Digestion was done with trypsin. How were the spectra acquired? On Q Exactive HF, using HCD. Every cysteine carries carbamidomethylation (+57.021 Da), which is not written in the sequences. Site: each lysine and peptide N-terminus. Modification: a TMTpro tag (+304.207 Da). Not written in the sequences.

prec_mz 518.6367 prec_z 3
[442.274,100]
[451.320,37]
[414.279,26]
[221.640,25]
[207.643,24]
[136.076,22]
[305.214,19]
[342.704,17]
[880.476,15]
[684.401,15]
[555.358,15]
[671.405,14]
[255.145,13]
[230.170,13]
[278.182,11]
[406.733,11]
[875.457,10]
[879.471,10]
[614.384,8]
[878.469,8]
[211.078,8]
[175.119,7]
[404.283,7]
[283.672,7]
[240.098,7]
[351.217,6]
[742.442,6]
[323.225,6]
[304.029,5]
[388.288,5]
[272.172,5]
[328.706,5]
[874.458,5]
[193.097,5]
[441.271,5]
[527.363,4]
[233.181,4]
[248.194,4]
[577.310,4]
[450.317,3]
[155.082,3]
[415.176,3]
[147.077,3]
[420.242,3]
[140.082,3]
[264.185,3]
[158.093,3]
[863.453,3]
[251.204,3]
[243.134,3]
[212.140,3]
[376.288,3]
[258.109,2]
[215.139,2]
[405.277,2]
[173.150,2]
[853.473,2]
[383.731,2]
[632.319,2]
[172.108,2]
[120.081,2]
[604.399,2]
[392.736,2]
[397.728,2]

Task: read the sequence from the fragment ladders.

The precursor appears at m/z 518.6367 with charge 3+; its neutral mass is 1552.888 Da.

y series, reading in from the C-terminus, initial value water plus a proton (19.018):
y1 451.320: +432.302 = K(+304.21)
y2 614.384: +163.064 = Y
y3 671.405: +57.021 = G
y4 742.442: +71.037 = A
Intact peptide (MH+) less the final y ion: 811.45 = residues left unassigned

From the N-terminus, the b series, with one proton (1.007) as its origin:
b1 442.274: +441.267 = H with the terminal +304.21
b2 555.358: +113.084 = L/I
b3 684.401: +129.043 = E

Given the precursor mass, the b ion at 684.401 and the y ion at 742.442 break bonds that are 128.06 apart: Q

The matched sequence, HLEQAGYK, has a theoretical mass of 1552.886 Da. The mass differences alone cannot distinguish L from I.

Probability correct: 99%
Peaks accounted for:
  442.27 b(1)
  451.32 y(1)
  414.28 a(1)
  221.64 b(1)(2+)
  136.08 imm. Y
  305.21 intact tag
  342.70 b(3)(2+)
  684.40 b(3)
  555.36 b(2)
  671.41 y(3)
  278.18 b(2)(2+)
  406.73 b(4)(2+)
  614.38 y(2)
  240.10 EQ-H2O internal
  742.44 y(4)
  527.36 a(2)
  243.13 LE internal
  258.11 EQ internal
  215.14 LE-CO internal
  853.47 y(5)-NH3
  397.73 b(4)-H2O(2+)